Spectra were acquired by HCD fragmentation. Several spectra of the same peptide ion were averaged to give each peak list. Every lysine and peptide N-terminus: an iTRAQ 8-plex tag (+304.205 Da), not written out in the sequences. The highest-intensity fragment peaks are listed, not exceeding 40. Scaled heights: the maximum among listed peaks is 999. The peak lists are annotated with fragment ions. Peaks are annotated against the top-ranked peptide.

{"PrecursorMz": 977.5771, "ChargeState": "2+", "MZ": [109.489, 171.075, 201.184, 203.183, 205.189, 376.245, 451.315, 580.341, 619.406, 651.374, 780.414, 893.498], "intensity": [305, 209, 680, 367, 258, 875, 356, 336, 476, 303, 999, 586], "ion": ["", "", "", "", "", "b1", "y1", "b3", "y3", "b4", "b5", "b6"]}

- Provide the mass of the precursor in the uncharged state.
  Result 1953.140 Da; calc: (m/z − 1.00728) × 2.

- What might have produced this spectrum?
  AFGAELVLTEPAK
Match confidence: confident, 99%
Also possible: n/a